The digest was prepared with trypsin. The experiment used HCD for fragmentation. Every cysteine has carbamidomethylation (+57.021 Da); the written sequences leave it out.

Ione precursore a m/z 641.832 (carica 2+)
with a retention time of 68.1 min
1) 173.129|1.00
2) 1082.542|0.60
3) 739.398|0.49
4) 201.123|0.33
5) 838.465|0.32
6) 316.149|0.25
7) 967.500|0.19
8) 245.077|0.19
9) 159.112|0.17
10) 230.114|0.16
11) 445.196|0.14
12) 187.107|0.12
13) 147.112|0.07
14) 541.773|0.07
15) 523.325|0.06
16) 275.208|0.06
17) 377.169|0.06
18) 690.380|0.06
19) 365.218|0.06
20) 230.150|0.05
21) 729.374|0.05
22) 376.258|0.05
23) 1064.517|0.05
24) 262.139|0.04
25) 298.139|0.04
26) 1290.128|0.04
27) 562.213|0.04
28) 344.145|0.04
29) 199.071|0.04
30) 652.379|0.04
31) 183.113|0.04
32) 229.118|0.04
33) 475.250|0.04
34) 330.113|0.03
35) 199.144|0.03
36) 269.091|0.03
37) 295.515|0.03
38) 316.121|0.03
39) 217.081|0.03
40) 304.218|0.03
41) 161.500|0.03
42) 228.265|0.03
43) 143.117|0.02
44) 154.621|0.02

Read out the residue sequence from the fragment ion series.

The precursor, m/z 641.832 with charge state 2+, has neutral mass 1281.649 Da.

y series, read from the C-terminus, beginning at water plus a proton (19.018):
y1 147.112: +128.094 = K
y2 275.208: +128.096 = K
y3 376.258: +101.050 = T
y4 523.325: +147.067 = F
y5 652.379: +129.054 = E
y6 739.398: +87.019 = S
y7 838.465: +99.067 = V
y8 967.500: +129.035 = E
y9 1082.542: +115.042 = D
From the end of the y ladder to the whole peptide (MH+): 200.11 = a gap, perhaps L/I + S, or T + V

b series (read from the N-terminus; start 1.007, a proton):
b2 201.123: +200.116 = a gap, perhaps L/I + S, or T + V
b3 316.149: +115.026 = D
b4 445.196: +129.047 = E

Reading, N- to C-terminus: [200.116 Da]DEVSEFTKK (unresolved stretches are given as masses).

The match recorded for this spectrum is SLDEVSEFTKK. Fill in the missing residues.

Gap 200.116 -> SL (200.116)
The whole peptide comes to 1281.645 Da, against 1281.649 measured.

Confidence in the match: high, 99%
Fragment ions: 147.112 -> y1 +K; 275.208 -> y2 +K; 376.258 -> y3 +T; 523.325 -> y4 +F; 652.379 -> y5 +E; 739.398 -> y6 +S; 838.465 -> y7 +V; 967.500 -> y8 +E; 1082.542 -> y9 +D; 541.773 -> y9++; 201.123 -> b2 +SL; 316.149 -> b3 +D; 445.196 -> b4 +E; 475.250 -> y8-H2O++; 1064.517 -> y9-H2O; 183.113 -> b2-H2O; 298.139 -> b3-H2O; 173.129 -> a2; 159.112 -> int VS-CO; 187.107 -> int VS; 199.071 -> int SE-H2O; 217.081 -> int SE; 229.118 -> int LD; 230.150 -> int TK; 245.077 -> int DE; 344.145 -> int DEV